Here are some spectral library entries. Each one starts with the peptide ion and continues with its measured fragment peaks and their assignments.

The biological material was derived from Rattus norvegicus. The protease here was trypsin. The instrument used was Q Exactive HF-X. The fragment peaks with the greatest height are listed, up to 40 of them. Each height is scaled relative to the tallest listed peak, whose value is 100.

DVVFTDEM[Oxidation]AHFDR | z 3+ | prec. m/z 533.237
[201.12,11]
[215.10,100] (b2)
[216.11,8]
[217.08,16] (int(TD))
[219.15,48]
[221.13,23]
[247.14,16]
[249.12,12]
[290.14,18]
[314.17,13] (b3)
[346.13,10]
[396.68,10] (y6 2+)
[420.19,17] (y3-NH3)
[429.20,8]
[437.21,41] (y3)
[438.22,8]
[452.19,8] (y7-H2O 2+)
[486.71,10] (y8-CH4SO 2+)
[518.71,12] (y8 2+)
[528.23,8]
[537.24,30]
[537.73,11]
[569.23,26] (y9 2+)
[569.74,13]
[574.28,40] (y4)
[575.27,13]
[610.77,19] (y10-CH4SO 2+)
[642.77,16] (y10 2+)
[645.31,42] (y5)
[728.35,30] (y6-CH4SO)
[729.34,11]
[792.34,12] (y6)
[857.39,19] (y7-CH4SO)
[865.45,17]
[921.39,11] (y7)
[972.41,30] (y8-CH4SO)
[1036.41,13] (y8)
[1037.40,8]
[1073.46,26] (y9-CH4SO)
[1137.46,13] (y9)
Est. probability: 99%

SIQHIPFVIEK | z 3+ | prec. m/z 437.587
[201.12,24] (b2)
[211.11,11]
[217.13,32]
[219.15,9]
[220.12,19]
[221.10,32]
[226.12,9]
[240.14,9]
[245.13,45] (int(PF))
[246.13,9]
[248.11,35]
[249.10,100]
[250.10,19]
[251.15,11] (int(HI))
[258.14,46] (y2-H2O)
[265.87,9]
[266.13,30]
[276.16,32] (y2)
[325.15,36]
[334.19,10]
[344.20,49]
[361.20,13]
[362.18,20]
[366.72,18] (y6 2+)
[379.21,45] (int(IQH))
[389.24,50] (y3)
[457.28,17] (int(IPFV))
[466.24,53] (b4)
[485.31,10]
[488.31,42] (y4)
[579.32,34] (b5)
[635.37,27] (y5)
[647.38,13]
[673.39,12]
[732.43,76] (y6)
[845.51,14] (y7)
[874.15,11]
Est. probability: 99%

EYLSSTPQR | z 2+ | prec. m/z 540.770
[201.12,5]
[202.09,5]
[220.10,4]
[226.12,4] (int(PQ))
[247.11,27]
[249.12,5]
[249.16,4]
[265.12,73] (a2)
[266.12,8]
[275.10,10] (b2-H2O)
[293.11,29] (b2)
[294.12,2]
[341.18,2]
[360.19,3]
[383.20,17] (y3-NH3)
[384.21,2]
[388.19,9] (b3-H2O)
[400.23,28] (y3)
[402.24,2]
[405.15,3]
[406.14,5]
[423.16,7]
[424.15,2]
[475.22,5] (b4-H2O)
[501.28,17] (y4)
[530.31,3]
[552.29,6]
[588.31,40] (y5)
[631.32,3]
[639.32,7]
[641.33,3]
[657.33,6] (y6-H2O)
[659.35,5]
[675.34,100] (y6)
[685.32,2]
[742.38,6]
[770.41,3] (y7-H2O)
[788.42,46] (y7)
[806.38,4]
[951.49,3] (y8)
Est. probability: 99%

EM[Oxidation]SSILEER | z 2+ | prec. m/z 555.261
[201.12,18]
[213.09,16]
[224.14,3]
[231.08,4]
[244.16,4]
[254.11,4]
[259.07,58] (b2-H2O)
[267.11,6]
[269.12,6]
[270.14,8]
[277.08,9] (b2)
[282.11,5]
[286.15,4] (y2-H2O)
[287.13,6] (y2-NH3)
[288.15,4]
[304.16,49] (y2)
[328.10,4]
[333.12,4]
[346.11,18] (b3-H2O)
[351.13,6]
[387.13,5]
[397.12,24]
[398.17,5]
[415.13,24]
[415.19,5] (y3-H2O)
[433.14,8] (b4-H2O)
[433.20,36] (y3)
[434.21,5]
[482.21,4]
[528.21,4]
[529.26,4] (y4-NH3)
[546.29,87] (y4)
[600.34,4]
[659.37,36] (y5)
[746.40,33] (y6)
[797.42,3]
[815.43,8] (y7-H2O)
[833.44,100] (y7)
[842.47,6]
[880.37,4]
Est. probability: 99%

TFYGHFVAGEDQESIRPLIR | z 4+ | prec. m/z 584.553
[201.12,4]
[203.12,4]
[219.15,5]
[221.13,100] (a2)
[222.13,12]
[249.12,13] (b2)
[257.14,6]
[285.13,8]
[330.15,4]
[340.14,6]
[342.16,9]
[358.15,35] (int(YGH))
[366.19,4]
[427.78,10] (y7 2+)
[441.23,4]
[477.23,10]
[498.34,13] (y4)
[505.22,11] (int(FYGH))
[547.82,4] (y9-NH3 2+)
[556.33,38] (y9 2+)
[576.29,5]
[578.28,3]
[604.29,6]
[606.27,4] (b5)
[613.85,14] (y10 2+)
[623.00,11] (y16 3+)
[630.33,4]
[630.66,5]
[637.41,4] (y5-NH3)
[642.34,4]
[675.32,4]
[678.37,6] (y11 2+)
[690.36,4]
[696.36,6] (y18 3+)
[696.70,8] (y18 3+ isotope)
[706.88,38] (y12 2+)
[742.40,60] (y13 2+)
[791.93,50] (y14 2+)
[837.53,4] (y7-NH3)
[865.47,42] (y15 2+)
Est. probability: 99%

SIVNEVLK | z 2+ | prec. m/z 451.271
[200.14,7]
[201.12,100] (b2)
[209.10,6]
[214.12,15]
[223.15,10]
[229.12,9]
[244.09,14]
[251.15,18]
[260.20,23] (y2)
[281.12,4]
[289.16,17]
[301.13,26]
[326.13,7]
[337.21,5]
[338.14,7]
[343.16,64] (int(VNE))
[346.22,5]
[359.26,10] (y3)
[364.23,6]
[366.14,6]
[373.28,11]
[394.21,6]
[397.21,5] (b4-NH3)
[404.19,6]
[414.21,38]
[423.23,7]
[425.20,5]
[442.23,20] (int(VNEV))
[456.25,8]
[488.31,9] (y4)
[501.24,5]
[508.29,5]
[510.34,12]
[527.30,8]
[529.24,14]
[602.35,19] (y5)
[614.33,4]
[642.32,10]
[673.40,21]
[701.42,71] (y6)
Est. probability: 99%